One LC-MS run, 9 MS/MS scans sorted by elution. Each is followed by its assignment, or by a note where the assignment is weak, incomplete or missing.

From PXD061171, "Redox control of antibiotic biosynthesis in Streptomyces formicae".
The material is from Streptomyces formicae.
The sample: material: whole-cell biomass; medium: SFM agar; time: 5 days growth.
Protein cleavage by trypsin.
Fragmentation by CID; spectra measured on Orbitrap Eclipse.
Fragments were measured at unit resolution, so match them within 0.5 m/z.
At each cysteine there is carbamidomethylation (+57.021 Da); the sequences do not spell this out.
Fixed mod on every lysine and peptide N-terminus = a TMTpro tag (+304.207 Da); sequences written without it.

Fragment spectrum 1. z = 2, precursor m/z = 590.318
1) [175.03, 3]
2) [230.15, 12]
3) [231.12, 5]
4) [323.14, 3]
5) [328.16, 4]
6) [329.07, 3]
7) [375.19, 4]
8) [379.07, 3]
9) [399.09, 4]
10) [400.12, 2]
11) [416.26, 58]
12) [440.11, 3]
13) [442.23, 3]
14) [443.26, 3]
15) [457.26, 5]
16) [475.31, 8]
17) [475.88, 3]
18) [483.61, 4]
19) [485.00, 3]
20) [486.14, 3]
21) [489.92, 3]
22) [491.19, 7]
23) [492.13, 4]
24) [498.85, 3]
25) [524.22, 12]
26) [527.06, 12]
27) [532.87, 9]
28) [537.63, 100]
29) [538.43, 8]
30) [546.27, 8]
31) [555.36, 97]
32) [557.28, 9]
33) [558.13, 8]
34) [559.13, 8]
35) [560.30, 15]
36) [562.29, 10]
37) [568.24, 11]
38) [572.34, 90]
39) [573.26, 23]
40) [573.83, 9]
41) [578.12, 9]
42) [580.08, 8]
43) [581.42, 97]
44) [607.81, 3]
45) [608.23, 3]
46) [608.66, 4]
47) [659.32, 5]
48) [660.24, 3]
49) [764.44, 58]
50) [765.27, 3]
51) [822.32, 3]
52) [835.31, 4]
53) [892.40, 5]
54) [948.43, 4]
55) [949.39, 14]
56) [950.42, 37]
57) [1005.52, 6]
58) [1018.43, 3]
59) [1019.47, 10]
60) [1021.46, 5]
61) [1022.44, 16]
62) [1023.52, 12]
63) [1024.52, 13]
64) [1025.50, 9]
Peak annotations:
y1	175.03
y4	416.26
y6	659.32
b4	764.44
b5	835.31
b6	892.40
b7	1005.52
y3-NH3	328.16
parent-H2O++	581.42
b4 isotope	765.27
Leading candidate: SEQDAGLR
Match confidence: uncertain

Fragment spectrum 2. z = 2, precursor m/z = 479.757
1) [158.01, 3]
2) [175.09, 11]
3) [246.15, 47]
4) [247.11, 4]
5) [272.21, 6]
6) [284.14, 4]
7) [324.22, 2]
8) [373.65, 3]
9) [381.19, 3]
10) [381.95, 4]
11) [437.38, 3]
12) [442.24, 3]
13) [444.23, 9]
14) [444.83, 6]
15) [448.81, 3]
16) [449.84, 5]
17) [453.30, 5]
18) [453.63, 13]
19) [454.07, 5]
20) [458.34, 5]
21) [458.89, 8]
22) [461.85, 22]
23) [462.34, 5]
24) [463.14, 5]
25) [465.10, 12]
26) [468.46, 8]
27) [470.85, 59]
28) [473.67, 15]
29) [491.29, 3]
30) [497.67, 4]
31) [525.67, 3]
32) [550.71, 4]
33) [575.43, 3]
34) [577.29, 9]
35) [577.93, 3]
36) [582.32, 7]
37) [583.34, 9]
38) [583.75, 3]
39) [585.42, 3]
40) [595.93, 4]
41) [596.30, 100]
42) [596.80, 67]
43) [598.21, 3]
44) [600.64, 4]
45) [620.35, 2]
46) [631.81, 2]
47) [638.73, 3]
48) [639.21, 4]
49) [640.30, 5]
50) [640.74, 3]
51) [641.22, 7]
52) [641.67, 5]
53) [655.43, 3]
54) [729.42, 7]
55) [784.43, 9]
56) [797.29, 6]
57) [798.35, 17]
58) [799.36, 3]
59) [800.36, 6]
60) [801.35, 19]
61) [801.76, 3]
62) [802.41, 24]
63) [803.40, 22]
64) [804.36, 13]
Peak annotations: none made
Leading candidate: unassigned

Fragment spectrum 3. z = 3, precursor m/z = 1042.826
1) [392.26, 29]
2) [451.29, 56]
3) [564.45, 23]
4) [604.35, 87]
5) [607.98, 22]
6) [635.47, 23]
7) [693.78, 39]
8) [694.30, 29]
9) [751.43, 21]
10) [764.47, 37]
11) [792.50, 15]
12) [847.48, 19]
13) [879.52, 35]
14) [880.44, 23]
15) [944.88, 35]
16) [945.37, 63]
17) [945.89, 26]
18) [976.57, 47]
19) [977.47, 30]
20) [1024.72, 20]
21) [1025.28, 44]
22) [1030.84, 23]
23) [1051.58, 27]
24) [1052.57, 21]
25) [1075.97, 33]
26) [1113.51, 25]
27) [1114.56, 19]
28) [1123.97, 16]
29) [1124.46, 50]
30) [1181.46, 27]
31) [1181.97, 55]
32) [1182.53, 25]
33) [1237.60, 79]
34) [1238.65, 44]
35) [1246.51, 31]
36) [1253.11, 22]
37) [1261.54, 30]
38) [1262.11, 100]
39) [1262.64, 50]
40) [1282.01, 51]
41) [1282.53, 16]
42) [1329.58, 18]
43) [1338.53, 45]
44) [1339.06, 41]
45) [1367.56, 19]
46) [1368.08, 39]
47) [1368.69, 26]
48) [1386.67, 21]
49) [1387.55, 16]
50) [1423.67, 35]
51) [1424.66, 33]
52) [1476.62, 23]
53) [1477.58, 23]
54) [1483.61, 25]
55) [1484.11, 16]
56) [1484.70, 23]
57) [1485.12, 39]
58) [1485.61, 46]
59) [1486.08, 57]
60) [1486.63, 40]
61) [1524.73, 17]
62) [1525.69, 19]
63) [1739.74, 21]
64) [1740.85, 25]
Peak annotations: none made
Leading candidate: unidentified

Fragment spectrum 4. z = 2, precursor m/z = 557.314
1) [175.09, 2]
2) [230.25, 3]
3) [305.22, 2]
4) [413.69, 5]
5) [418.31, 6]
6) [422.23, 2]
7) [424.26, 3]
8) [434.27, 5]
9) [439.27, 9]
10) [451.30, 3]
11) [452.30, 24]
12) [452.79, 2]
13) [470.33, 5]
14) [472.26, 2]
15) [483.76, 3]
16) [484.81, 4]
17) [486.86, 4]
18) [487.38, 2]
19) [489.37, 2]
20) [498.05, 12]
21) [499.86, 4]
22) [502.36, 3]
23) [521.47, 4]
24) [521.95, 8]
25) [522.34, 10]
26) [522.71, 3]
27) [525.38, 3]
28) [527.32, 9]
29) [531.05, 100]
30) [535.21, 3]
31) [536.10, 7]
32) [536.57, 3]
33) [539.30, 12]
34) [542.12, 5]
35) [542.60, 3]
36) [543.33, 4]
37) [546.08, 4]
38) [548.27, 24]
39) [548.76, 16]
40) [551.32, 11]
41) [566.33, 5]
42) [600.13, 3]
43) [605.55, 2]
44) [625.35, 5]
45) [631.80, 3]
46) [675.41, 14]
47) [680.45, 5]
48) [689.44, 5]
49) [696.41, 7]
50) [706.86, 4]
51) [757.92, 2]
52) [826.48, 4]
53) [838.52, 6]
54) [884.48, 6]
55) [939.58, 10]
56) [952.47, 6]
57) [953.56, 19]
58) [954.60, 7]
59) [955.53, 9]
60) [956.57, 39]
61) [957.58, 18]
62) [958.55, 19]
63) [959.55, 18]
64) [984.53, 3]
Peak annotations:
y1	175.09
y3	439.27
y5	625.35
y6	696.41
b1	418.31
b2	489.37
b4	675.41
b5	838.52
b6	939.58
y3-NH3	422.23
y4-NH3	551.32
parent-H2O++	548.27
Leading candidate: LAGEYTR
Match confidence: probable
Formula: C43[13C]7H81N11[15N]2O15
Cleavages seen: 5 of 6
Protein match: Lon protease (lon, A0ABY3WGJ4)
Position in protein: 545-551
Species: Streptomyces formicae

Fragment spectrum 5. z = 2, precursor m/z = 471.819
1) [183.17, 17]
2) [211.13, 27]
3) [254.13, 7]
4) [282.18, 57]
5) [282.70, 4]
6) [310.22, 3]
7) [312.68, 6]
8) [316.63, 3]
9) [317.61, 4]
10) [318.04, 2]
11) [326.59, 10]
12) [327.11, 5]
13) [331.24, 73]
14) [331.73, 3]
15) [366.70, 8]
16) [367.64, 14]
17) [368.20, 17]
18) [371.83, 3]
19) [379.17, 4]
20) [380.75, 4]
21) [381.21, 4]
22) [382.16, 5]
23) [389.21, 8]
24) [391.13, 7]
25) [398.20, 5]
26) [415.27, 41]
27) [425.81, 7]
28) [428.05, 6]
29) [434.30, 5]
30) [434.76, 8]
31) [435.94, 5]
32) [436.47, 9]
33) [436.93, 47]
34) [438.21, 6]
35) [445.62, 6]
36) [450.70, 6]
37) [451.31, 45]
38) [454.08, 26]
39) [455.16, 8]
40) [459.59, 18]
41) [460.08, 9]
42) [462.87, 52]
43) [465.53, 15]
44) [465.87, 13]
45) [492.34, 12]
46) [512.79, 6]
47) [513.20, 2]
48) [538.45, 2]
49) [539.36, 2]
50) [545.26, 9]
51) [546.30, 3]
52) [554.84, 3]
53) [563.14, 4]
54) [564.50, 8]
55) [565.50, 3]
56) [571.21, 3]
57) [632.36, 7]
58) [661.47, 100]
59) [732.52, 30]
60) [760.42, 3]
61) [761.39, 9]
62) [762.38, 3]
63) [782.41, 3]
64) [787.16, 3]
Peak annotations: none made
Leading candidate: not identified

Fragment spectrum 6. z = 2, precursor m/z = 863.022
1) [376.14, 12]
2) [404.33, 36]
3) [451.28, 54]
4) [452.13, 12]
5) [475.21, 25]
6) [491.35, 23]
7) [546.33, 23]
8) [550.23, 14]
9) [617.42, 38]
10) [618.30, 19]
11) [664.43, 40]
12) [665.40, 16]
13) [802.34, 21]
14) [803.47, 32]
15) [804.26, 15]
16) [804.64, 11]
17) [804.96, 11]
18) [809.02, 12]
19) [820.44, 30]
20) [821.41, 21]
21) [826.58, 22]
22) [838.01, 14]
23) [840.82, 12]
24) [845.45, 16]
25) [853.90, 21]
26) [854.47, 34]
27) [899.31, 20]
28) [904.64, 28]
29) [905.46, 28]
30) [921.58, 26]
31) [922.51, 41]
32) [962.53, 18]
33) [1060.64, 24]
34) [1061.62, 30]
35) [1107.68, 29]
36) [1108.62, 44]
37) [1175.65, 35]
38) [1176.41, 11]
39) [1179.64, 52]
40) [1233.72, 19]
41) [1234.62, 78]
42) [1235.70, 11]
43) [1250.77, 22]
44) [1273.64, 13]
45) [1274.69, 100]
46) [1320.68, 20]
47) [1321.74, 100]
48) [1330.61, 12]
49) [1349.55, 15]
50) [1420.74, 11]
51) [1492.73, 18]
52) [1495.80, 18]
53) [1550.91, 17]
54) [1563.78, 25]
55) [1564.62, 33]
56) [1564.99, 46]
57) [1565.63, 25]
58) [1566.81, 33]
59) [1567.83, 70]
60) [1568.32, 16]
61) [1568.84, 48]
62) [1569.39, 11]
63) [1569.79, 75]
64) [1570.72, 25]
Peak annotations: none made
Leading candidate: no reliable match

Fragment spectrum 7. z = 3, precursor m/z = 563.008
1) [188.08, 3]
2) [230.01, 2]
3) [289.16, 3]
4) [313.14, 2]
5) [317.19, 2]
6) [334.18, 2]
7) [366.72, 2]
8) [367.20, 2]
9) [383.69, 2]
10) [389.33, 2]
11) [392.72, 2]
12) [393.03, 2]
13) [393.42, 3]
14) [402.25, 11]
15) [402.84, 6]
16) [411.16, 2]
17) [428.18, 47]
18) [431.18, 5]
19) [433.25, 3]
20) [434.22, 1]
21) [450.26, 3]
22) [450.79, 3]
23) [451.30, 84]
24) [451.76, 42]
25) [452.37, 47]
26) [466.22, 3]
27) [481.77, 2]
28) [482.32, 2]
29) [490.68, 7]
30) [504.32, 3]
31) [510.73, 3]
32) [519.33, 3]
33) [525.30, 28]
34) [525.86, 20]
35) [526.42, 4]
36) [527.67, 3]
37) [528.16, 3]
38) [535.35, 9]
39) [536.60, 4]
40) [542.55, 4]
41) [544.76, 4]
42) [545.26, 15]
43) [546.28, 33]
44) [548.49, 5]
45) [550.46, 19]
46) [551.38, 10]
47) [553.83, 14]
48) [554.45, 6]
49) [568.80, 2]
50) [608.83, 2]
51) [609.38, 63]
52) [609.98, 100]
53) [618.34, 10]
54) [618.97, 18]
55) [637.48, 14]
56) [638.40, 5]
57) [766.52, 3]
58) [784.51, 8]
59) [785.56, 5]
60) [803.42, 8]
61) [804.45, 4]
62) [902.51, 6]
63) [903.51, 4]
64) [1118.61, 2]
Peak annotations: none made
Leading candidate: unidentified

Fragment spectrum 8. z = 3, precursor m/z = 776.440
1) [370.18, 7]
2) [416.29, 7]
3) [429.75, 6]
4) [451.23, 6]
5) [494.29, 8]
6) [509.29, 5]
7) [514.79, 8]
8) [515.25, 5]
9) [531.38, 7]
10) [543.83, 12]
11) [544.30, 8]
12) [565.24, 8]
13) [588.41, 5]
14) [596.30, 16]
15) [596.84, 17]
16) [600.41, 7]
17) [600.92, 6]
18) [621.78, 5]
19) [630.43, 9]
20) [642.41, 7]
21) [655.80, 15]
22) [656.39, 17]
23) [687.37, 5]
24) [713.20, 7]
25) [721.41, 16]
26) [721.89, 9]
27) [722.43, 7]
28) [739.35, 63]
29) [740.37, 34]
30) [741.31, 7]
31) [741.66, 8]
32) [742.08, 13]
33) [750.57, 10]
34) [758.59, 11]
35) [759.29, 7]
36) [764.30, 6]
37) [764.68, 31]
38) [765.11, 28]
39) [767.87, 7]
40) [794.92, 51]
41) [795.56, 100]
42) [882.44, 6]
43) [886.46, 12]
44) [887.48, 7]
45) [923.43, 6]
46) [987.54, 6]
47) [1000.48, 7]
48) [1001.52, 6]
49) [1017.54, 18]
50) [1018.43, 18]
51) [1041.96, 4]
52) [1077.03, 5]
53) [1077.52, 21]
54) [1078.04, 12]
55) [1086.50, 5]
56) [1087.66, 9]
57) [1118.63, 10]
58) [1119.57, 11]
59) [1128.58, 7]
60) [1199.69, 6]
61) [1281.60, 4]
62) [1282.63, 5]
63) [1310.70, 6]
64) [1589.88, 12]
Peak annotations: none made
Leading candidate: not identified

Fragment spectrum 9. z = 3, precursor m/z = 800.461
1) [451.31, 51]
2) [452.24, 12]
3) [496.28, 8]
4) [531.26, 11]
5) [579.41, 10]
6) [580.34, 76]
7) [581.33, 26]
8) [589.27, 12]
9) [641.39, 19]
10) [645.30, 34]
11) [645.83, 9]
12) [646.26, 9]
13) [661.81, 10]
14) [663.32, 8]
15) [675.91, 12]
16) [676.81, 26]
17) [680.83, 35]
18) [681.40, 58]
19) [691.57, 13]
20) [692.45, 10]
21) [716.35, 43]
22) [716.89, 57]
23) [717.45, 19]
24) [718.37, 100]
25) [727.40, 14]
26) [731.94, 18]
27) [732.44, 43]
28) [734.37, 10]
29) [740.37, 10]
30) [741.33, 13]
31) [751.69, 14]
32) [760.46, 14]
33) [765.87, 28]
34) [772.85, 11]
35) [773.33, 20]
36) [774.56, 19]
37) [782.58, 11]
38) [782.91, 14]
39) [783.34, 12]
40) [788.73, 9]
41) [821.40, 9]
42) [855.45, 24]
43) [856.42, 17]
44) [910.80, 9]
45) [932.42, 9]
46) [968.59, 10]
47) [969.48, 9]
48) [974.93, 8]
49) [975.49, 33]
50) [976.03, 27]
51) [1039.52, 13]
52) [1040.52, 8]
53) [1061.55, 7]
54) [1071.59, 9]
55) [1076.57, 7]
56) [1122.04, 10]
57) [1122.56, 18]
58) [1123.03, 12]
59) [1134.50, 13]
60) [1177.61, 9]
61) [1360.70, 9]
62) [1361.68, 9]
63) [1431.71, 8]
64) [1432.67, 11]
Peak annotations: none made
Leading candidate: unidentified